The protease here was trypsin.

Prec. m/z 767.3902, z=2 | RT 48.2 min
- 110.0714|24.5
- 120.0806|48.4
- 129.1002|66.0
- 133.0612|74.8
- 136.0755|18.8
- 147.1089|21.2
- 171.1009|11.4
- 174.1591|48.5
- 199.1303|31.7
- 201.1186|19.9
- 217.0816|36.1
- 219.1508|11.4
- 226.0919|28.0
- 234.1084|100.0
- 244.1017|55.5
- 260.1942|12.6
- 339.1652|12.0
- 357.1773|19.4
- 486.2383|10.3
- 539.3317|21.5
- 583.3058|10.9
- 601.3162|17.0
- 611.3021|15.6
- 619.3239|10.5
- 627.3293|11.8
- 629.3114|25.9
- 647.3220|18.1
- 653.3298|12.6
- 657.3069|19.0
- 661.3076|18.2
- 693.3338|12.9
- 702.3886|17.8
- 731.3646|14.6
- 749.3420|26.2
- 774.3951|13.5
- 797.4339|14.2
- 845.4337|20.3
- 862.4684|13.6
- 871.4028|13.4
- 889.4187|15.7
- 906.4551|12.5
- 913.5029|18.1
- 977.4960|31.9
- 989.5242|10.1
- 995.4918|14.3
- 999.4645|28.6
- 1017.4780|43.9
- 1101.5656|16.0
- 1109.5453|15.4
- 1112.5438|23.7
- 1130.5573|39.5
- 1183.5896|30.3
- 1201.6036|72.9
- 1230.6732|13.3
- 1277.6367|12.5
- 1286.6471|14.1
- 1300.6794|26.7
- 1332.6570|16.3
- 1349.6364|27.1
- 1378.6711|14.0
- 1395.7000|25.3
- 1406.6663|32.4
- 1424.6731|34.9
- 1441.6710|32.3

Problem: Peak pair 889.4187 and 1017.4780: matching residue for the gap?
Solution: Gap 128.0593: glutamine (Q), residue mass 128.0586.

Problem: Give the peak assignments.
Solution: 133.0612 is y1 | 234.1084 is y2 | 357.1773 is b3 | 889.4187 is b7 | 1017.4780 is b8 | 1130.5573 is b9 | 1201.6036 is b10 | 1300.6794 is b11 | 217.0816 is y2-NH3 | 339.1652 is b3-H2O | 486.2383 is b4-H2O | 871.4028 is b7-H2O | 999.4645 is b8-H2O | 1112.5438 is b9-H2O | 1183.5896 is b10-H2O | 110.0714 is immonium H | 120.0806 is immonium F

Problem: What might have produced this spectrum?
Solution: ENLFFTHQLAVTN
Confidence in the match: firm, 98%
Next best: none